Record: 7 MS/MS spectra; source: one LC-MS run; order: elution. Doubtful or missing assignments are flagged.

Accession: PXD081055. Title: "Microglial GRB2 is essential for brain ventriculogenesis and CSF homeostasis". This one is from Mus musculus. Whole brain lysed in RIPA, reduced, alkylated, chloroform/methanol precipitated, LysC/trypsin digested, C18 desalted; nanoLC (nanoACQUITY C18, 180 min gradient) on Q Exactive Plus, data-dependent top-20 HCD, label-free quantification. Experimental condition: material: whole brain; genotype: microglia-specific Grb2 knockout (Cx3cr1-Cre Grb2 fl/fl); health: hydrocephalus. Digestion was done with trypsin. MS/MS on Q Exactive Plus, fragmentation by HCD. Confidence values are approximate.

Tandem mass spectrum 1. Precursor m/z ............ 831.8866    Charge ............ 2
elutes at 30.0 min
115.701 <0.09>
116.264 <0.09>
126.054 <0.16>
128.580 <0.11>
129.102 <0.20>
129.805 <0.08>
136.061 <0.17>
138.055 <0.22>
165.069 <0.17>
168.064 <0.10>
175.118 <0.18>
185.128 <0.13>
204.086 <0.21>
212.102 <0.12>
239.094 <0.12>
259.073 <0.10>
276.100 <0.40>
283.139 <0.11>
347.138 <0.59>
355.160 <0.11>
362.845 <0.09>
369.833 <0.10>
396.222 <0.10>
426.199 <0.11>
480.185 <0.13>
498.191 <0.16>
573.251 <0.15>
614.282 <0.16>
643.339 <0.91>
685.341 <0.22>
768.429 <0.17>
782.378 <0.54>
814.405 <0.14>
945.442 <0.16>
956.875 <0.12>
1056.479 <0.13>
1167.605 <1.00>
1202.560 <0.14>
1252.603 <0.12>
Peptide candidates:
#1 M(ox)QALEQYPAHENSK at M+1, 90%
Modified residues: oxidation on M1
Elemental formula: C70H108N20O25S
Residues the ladder does not order: M1-Q2, L4-Q6, P8-A9, H10-K14
Fragment annotation:
* 347.138 = b3
* 782.378 = y7
* 276.100 = b2
* 129.102 = y1-H2O
* 945.442 = y8
* 614.282 = y5
* 1056.479 = y9-NH3
* 212.102 = b2-CH4SO
* 283.139 = b3-CH4SO
* 259.073 = b2-NH3
* 396.222 = b4-CH4SO

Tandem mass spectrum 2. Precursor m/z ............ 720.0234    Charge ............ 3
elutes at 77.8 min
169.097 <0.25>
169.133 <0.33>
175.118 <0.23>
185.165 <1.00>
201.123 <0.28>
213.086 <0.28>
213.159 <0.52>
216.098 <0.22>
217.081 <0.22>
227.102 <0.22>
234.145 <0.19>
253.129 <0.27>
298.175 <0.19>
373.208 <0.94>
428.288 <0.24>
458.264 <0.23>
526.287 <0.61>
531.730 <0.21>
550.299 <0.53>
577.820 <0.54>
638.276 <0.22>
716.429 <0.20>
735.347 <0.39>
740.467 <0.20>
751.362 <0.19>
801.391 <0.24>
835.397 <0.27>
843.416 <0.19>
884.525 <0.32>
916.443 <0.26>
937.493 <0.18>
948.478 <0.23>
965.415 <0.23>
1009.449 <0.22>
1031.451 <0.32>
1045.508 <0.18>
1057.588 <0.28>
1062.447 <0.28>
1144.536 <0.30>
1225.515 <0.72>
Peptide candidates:
#1 AAPLC(cam)KEEEEDPAQVLAASK at M+2, 60%
Fragment annotation:
* 884.525 = y9
* 716.429 = y7
* 234.145 = y2

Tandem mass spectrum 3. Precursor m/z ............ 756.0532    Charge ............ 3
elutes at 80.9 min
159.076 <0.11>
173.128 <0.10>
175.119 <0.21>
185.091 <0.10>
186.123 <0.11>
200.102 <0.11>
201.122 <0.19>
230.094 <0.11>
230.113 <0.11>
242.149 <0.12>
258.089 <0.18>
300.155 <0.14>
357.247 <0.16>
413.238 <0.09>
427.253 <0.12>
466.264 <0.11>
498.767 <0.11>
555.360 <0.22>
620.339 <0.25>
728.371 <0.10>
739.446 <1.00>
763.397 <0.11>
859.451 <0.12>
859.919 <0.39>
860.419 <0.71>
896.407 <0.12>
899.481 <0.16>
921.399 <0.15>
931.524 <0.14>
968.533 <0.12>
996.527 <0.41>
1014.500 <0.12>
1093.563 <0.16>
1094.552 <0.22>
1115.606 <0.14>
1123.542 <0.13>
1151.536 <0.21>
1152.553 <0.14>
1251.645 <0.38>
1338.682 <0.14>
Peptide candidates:
#1 SAQGALYVHSPASPC(cam)PSPALVR at M+1, 90%
Modified residues: carbamidomethylation on C15
Elemental formula: C99H157N29O30S
Residues the ladder does not order: S1-A2, Q3-H9, P11-S13, P16-S17, P18-V21
Fragment annotation:
* 739.446 = y7
* 996.527 = y9
* 1251.645 = y12
* 555.360 = y5
* 175.119 = y1
* 258.089 = int(PC(cam))
* 899.481 = y8
* 1338.682 = y13
* 242.149 = int(GAL)
* 1014.500 = b10
* 498.767 = y9++
* 466.264 = int(PSPAL)
* 159.076 = b2
* 230.094 = int(PC(cam)-CO)
* 200.102 = int(AQ)
* 185.091 = int(SP)

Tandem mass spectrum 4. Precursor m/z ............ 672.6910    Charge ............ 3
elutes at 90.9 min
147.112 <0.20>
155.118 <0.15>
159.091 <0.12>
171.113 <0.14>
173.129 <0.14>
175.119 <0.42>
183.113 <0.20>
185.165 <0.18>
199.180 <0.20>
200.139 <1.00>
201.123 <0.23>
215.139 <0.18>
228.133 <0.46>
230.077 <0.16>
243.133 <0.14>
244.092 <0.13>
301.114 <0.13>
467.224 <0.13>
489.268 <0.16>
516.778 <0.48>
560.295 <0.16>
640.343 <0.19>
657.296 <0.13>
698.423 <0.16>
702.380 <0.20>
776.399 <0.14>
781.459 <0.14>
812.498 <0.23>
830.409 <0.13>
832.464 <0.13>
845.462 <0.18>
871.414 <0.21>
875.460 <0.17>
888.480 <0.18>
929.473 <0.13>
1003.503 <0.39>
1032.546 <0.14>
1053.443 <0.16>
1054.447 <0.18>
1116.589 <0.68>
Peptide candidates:
#1 ASIEIANESGETPLDIAKR at M+2, 50%
Fragment annotation:
* 175.119 = y1
* 812.498 = y7
* 698.423 = y6-NH3

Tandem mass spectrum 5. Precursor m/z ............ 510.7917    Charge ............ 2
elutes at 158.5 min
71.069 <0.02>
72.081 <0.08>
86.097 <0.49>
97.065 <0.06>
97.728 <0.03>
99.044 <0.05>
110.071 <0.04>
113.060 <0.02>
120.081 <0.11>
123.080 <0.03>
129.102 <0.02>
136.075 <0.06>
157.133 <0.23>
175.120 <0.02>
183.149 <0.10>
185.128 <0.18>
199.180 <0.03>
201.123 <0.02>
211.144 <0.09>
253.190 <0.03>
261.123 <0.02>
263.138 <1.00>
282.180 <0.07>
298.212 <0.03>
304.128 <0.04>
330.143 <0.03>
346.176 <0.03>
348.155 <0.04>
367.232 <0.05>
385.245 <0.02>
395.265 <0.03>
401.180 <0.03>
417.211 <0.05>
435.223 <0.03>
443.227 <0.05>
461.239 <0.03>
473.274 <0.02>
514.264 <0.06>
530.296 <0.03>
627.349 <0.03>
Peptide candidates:
#1 ALLSYPLPF, 98%
Modified residues: none
Elemental formula: C52H77N9O12
Residues the ladder does not order: A1-L2, P6-L7, P8-F9
Fragment annotation:
* 263.138 = y2
* 86.097 = imm L/I
* 157.133 = a2
* 185.128 = b2
* 120.081 = imm F
* 183.149 = int(PL-CO)
* 211.144 = int(PL)
* 136.075 = imm Y
* 367.232 = b4-H2O
* 348.155 = int(SYP)
* 298.212 = b3
* 627.349 = b6-H2O
* 530.296 = b5-H2O
* 461.239 = int(LSYP)
* 330.143 = int(SYP-H2O)
* 261.123 = int(YP)
* 385.245 = b4
* 201.123 = int(LS)
* 473.274 = y4

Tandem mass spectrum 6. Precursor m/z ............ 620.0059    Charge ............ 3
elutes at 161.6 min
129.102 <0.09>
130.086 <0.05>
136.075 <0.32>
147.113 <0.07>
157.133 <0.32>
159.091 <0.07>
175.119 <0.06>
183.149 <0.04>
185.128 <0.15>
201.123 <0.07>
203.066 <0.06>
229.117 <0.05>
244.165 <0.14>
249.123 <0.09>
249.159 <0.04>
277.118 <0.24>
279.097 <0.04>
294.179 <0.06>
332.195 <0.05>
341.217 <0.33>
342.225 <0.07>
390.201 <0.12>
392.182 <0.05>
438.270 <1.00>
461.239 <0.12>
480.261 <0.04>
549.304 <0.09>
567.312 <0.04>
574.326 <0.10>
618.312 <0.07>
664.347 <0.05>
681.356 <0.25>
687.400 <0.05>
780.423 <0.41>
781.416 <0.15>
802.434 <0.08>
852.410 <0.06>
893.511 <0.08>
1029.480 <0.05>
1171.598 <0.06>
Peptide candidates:
#1 AIFELLDYIVNEPPPK, 99%
Modified residues: none
Elemental formula: C89H136N18O25
Residues the ladder does not order: A1-I2
Fragment annotation:
* 438.270 = y4
* 780.423 = y7
* 341.217 = y3
* 136.075 = imm Y
* 157.133 = a2
* 681.356 = y6
* 277.118 = int(FE)
* 185.128 = b2
* 244.165 = y2
* 390.201 = int(IFE)
* 461.239 = b4
* 574.326 = b5
* 129.102 = y1-H2O
* 549.304 = y5-H2O
* 249.123 = int(FE-CO)
* 802.434 = b7
* 893.511 = y8
* 147.113 = y1
* 201.123 = int(LD-CO)
* 1171.598 = y10
* 392.182 = int(LDY)
* 229.117 = int(LD)
* 687.400 = b6
* 130.086 = y1-NH3
* 332.195 = b3
* 279.097 = int(DY)
* 567.312 = y5

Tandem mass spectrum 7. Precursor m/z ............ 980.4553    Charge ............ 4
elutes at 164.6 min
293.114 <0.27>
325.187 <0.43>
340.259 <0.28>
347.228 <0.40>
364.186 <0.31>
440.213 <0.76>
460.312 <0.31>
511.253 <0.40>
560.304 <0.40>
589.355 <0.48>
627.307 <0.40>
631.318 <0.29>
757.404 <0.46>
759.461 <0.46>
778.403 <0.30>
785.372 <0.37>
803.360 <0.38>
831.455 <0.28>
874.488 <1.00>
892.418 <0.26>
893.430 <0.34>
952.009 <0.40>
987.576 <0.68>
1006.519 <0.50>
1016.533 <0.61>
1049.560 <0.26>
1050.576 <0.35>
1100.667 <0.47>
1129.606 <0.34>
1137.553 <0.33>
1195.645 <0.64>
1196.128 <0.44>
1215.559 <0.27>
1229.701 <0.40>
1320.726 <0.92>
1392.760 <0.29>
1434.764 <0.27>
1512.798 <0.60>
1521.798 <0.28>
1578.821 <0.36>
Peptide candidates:
#1 LEQQQSAGGDAEGGGDDGDEVPQVDAYELLDAVEILSK at M+1, 90%
Modified residues: none
Elemental formula: C164H257N43O68
Residues the ladder does not order: L1-Q5, S6-A7, G8-V21, P22-V24, D25-A26, A32-V33, L36-K38
Fragment annotation:
* 874.488 = y8
* 440.213 = int(PQVD)
* 987.576 = y9
* 589.355 = y5
* 1100.667 = y10
* 759.461 = y7
* 325.187 = int(VPQ)
* 511.253 = int(PQVDA)
* 952.009 = y17++
* 627.307 = b5
* 347.228 = y3
* 1229.701 = y11
* 785.372 = b7
* 1578.821 = y14
* 460.312 = y4
* 1392.760 = y12